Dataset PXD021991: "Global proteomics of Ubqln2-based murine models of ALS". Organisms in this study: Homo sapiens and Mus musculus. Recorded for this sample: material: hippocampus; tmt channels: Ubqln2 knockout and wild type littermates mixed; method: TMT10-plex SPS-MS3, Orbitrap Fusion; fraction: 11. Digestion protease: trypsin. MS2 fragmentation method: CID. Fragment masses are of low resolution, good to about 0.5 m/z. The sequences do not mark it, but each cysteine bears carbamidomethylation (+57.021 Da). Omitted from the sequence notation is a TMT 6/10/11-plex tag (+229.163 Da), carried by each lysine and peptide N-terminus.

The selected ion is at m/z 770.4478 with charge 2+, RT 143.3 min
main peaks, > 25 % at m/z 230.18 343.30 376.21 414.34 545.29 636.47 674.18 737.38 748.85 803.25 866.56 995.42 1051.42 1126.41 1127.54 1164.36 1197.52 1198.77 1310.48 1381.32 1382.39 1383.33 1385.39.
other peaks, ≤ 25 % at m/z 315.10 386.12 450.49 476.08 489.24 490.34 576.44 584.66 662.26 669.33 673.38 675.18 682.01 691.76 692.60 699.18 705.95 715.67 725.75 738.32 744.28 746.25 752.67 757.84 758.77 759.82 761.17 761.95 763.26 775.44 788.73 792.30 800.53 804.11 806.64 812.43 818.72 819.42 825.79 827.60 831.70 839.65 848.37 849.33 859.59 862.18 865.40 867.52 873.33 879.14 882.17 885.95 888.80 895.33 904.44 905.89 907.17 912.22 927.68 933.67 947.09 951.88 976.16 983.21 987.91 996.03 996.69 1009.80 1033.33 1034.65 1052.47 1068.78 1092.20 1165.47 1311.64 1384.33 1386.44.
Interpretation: LAMEETFLK, probability 99%
Modified residues: only the fixed ones; Chemical formula: C65[13C]8H120N12[15N]2O19S; Calculated mass: 1538.8784 Da; Error: +1.7 ppm; Share of listed intensity explained: 42%; Backbone bonds with an ion: 8 of 8; Measured neutral mass: 1538.881 Da; Order not shown by the fragments: none
Peak assignments: 376.21 [y(1)+], 489.24 [y(2)+], 636.47 [y(3)+], 737.38 [y(4)+], 866.56 [y(5)+], 995.42 [y(6)+], 1126.41 [y(7)+], 1197.52 [y(8)+], 343.30 [b(1)+], 414.34 [b(2)+], 545.29 [b(3)+], 674.18 [b(4)+], 803.25 [b(5)+], 904.44 [b(6)+], 1051.42 [b(7)+], 1164.36 [b(8)+], 848.37 [y(5)-H2O+], 1033.33 [b(7)-H2O+], 315.10 [a(1)+], 386.12 [a(2)+], 675.18 [b(4)+ isotope], 738.32 [y(4)+ isotope], 804.11 [b(5)+ isotope], 867.52 [y(5)+ isotope], 1052.47 [b(7)+ isotope], 1127.54 [y(7)+ isotope], 1165.47 [b(8)+ isotope]